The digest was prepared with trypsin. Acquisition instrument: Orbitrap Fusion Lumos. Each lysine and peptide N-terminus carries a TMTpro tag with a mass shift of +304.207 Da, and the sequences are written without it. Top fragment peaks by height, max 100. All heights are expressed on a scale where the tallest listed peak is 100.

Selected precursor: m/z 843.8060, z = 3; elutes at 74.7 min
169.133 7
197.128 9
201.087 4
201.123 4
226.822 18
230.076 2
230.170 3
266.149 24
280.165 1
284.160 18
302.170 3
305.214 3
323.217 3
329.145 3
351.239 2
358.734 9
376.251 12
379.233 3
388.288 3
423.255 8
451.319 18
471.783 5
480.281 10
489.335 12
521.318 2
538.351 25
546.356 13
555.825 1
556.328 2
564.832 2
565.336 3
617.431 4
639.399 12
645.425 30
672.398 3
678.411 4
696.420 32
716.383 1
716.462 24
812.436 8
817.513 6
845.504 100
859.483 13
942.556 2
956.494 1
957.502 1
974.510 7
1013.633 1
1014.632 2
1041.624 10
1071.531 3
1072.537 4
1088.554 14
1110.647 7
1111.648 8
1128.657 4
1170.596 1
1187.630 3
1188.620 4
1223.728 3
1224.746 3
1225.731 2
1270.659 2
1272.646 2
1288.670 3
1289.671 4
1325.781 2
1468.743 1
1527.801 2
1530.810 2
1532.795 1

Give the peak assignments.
{"y1": 451.319, "y2": 538.351, "y3": 639.399, "y4": 696.420, "y5": 859.483, "y6": 974.510, "y7": 1088.554, "y8": 1187.630, "y9": 1288.670, "b1": 376.251, "b2": 489.335, "b3": 546.356, "b4": 645.425, "b5": 716.462, "b6": 845.504, "b7": 942.556, "b8": 1041.624, "b9": 1128.657, "y4-18": 678.411, "y6-18": 956.494, "y7-17": 1071.531, "y8-17": 1170.596, "y9-18": 1270.659, "b9-18": 1110.647, "b10-18": 1223.728, "a4": 617.431, "a6": 817.513, "a8": 1013.633, "internal PV-28": 169.133, "internal PV": 197.128, "internal AE": 201.087, "internal SI": 201.123, "internal ND": 230.076, "internal PVS-18": 266.149, "internal PVS": 284.160, "internal SIT": 302.170, "internal VND": 329.145, "whole tag": 305.214, "y6-18 isotope": 957.502, "a8 isotope": 1014.632, "y7-17 isotope": 1072.537, "b9-18 isotope": 1111.648, "y9 isotope": 1289.671}

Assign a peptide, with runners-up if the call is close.
AIGVAEPVSITVNDYGTSK 0.99

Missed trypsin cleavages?
Missed cleavages: none.

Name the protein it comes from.
S-adenosylmethionine synthase (metK, Q6MPK2), residues 302 to 320.